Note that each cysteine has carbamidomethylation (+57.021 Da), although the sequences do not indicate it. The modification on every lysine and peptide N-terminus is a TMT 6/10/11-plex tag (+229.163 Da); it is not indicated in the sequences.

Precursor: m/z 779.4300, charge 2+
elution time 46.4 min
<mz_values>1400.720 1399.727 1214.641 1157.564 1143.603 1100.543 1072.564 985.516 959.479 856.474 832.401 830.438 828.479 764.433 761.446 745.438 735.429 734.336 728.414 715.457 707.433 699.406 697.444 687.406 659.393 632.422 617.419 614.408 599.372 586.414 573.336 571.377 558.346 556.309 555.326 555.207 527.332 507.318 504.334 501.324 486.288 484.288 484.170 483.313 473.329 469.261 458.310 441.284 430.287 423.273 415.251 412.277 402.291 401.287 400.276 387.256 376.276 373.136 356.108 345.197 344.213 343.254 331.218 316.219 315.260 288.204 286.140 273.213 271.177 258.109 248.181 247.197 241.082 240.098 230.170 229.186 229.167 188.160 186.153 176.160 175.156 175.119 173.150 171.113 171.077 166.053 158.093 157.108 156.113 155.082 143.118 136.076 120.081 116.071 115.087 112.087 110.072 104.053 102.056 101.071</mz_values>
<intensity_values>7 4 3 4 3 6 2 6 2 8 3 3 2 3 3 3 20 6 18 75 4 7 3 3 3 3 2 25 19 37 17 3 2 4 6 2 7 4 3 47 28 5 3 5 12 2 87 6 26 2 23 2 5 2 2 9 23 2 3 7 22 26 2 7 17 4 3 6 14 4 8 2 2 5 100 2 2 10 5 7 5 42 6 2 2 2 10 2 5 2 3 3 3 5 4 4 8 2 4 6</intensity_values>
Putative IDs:
  NAALEQEN[Deamidated]GLLR | almost certain
Molecular formula: C63[13C]4H113N18[15N]O23
Monoisotopic mass: 1556.8361 Da
Matched intensity: 47%
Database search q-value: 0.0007
From protein: TSC22 domain family protein 4 (Tsc22d4, Q9EQN3)
Residues: 347-358
Measured neutral mass: 1556.845 Da
Explained peaks: 101.071 (immonium Q); 102.056 (immonium E); 112.087 (immonium R-NH3); 157.108 (y1-H2O); 158.093 (y1-NH3); 175.119 (y1); 230.170 (intact tag); 271.177 (y2-NH3); 286.140 (int(N[Deamidated]GL)); 288.204 (y2); 316.219 (a1); 344.213 (b1); 373.136 (int(QEN[Deamidated])); 387.256 (a2); 401.287 (y3); 415.251 (b2); 441.284 (y4-NH3); 458.310 (y4); 469.261 (b3-NH3); 486.288 (b3); 556.309 (y5-NH3); 571.377 (a4); 573.336 (y5); 599.372 (b4); 728.414 (b5); 828.479 (a6); 830.438 (y7); 856.474 (b6); 959.479 (y8); 985.516 (b7); 1072.564 (y9); 1100.543 (b8); 1143.603 (y10); 1157.564 (b9); 1214.641 (y11)

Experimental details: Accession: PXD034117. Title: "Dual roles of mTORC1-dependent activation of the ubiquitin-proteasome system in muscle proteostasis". Organism: Mus musculus. Proteomics of mouse muscle with chronic mTORC1 stimulation through muscle-specific Tsc1 deletion, with or without PKB/Akt stimulation, compared with controls. The study tests how mTORC1 drives ubiquitin-proteasome system stimulation and muscle atrophy. For digestion, trypsin was used. Acquisition was done on Q Exactive HF.